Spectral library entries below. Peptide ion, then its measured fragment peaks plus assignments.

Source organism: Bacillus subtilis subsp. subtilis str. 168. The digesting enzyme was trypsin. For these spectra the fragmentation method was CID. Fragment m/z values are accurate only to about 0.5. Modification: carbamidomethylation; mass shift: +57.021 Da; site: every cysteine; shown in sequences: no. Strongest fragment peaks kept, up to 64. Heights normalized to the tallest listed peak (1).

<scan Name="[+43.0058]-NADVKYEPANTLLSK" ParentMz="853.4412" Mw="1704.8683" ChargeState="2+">
<MZ>326.9 344.1 443.2 534.3 557.4 565.8 566.4 577.3 610.4 615.1 623.9 632.7 672.8 681.0 682.1 691.6 697.2 706.5 717.4 718.3 734.4 739.6 768.5 774.9 810.6 811.6 815.1 818.7 819.4 822.3 823.3 824.1 825.2 826.4 827.5 832.2 833.0 835.4 836.3 837.2 843.5 844.7 845.6 921.7 954.4 955.6 972.6 973.6 989.5 1034.6 1113.7 1117.6 1118.6 1121.0 1130.7 1135.7 1136.7 1137.6 1179.1 1185.3 1249.9 1263.8 1264.8 1429.7</MZ>
<intensity>0.04 0.11 0.03 0.02 0.03 0.13 0.02 0.03 0.02 0.07 0.03 0.10 0.03 0.02 0.23 0.03 0.03 0.04 0.03 0.04 0.06 0.04 0.03 0.03 0.10 0.07 0.02 0.05 0.03 0.04 0.12 0.19 0.03 0.04 0.02 1.00 0.23 0.08 0.18 0.22 0.32 0.22 0.11 0.04 0.04 0.03 0.17 0.09 0.04 0.03 0.03 0.03 0.02 0.03 0.04 0.41 0.20 0.03 0.02 0.03 0.02 0.13 0.09 0.02</intensity>
<assignment>"" "b3" "b4" "" "" "" "" "" "" "" "" "y11²⁺" "" "" "y12²⁺" "" "" "a6" "b6-NH3" "" "b6" "y13²⁺" "" "" "" "" "" "" "" "" "" "" "" "" "" "" "" "a7" "" "" "y8" "" "" "" "" "" "y9" "y9 isotope" "" "" "" "" "" "" "" "y10" "y10 isotope" "" "" "" "" "y11" "y11 isotope" ""</assignment>
</scan>
Confidence in the match: fairly high, 85%

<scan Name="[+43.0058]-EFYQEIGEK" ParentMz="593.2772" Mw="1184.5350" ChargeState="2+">
<MZ>207.0 235.1 276.1 301.1 303.2 320.1 333.1 347.3 348.2 400.3 414.3 419.2 419.9 446.3 465.3 475.9 483.1 507.3 515.4 519.1 535.7 540.6 546.2 560.2 561.4 562.9 571.5 575.2 576.0 577.9 578.9 581.9 584.0 585.1 614.3 640.5 703.4 708.5 738.7 740.3 753.4 754.4 768.5 773.5 785.4 810.3 837.4 838.5 853.4 866.5 867.5 883.5 908.5 909.6 910.6 923.5 924.5 943.5 950.5 951.5 996.6 1013.6 1038.6 1039.5</MZ>
<intensity>0.12 0.20 0.13 0.28 0.10 0.14 0.17 0.10 0.20 0.14 0.09 0.15 0.07 0.09 0.08 0.36 0.13 0.13 0.11 0.20 0.18 0.11 0.21 0.10 0.12 0.11 0.58 0.44 0.21 0.13 0.17 0.10 0.66 0.11 0.11 0.17 0.23 0.07 0.07 0.13 0.12 0.08 0.08 0.12 0.20 0.13 1.00 0.46 0.15 0.33 0.12 0.07 0.43 0.60 0.21 0.12 0.07 0.11 0.15 0.09 0.07 0.30 0.08 0.11</intensity>
<assignment>"" "" "y2" "" "" "b2" "y3" "" "" "" "" "" "" "y4" "b3-H2O" "" "b3" "y8²⁺" "" "" "" "" "" "" "" "" "" "y5" "" "" "" "" "precursor-H2O²⁺" "" "" "" "y6" "" "" "b5" "" "" "" "" "" "" "" "" "b6" "y7" "y7 isotope" "" "" "" "" "" "" "" "" "" "y8-NH3" "y8" "" "b8"</assignment>
</scan>
Confidence in the match: fairly high, 85%

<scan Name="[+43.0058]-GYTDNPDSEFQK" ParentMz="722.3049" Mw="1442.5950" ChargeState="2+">
<MZ>240.2 365.2 390.2 422.4 462.2 480.3 543.4 551.3 564.9 576.3 590.8 593.2 594.3 599.5 608.7 635.8 636.7 638.4 649.1 649.9 654.0 657.7 658.4 662.3 663.5 664.9 672.4 679.4 683.5 684.5 685.6 686.6 687.3 691.3 691.9 692.6 694.6 697.3 700.3 701.0 704.5 705.4 707.3 708.2 711.4 712.1 713.3 714.0 832.5 850.4 875.6 889.6 893.5 964.5 1004.4 1022.1 1042.6 1054.7 1077.7 1079.5 1128.7 1129.7 1176.8 1297.6</MZ>
<intensity>0.06 0.08 0.05 0.07 0.07 0.05 0.05 0.10 0.14 0.06 0.17 0.12 0.11 0.09 0.11 0.08 0.10 0.09 0.22 0.05 0.05 0.30 0.10 0.10 0.12 0.11 0.27 0.48 0.05 0.06 0.10 0.07 0.09 0.12 0.21 0.12 0.05 0.05 0.72 0.55 0.47 0.60 0.09 0.05 0.17 0.17 1.00 0.34 0.05 0.46 0.06 0.10 0.05 0.24 0.07 0.05 0.08 0.05 0.10 0.12 0.09 0.07 0.09 0.15</intensity>
<assignment>"" "b3" "" "y3" "b4-H2O" "b4" "" "y4" "" "b5-H2O" "y10²⁺" "" "b5" "" "" "" "" "y5" "" "" "" "" "" "" "" "" "y11²⁺" "" "" "" "" "" "" "b6" "" "" "" "" "" "" "" "" "" "" "" "" "precursor-H2O²⁺" "" "y7-H2O" "y7" "" "" "b8" "y8" "b9-H2O" "" "" "" "" "y9" "" "" "" "b11"</assignment>
</scan>
Confidence in the match: fairly high, 85%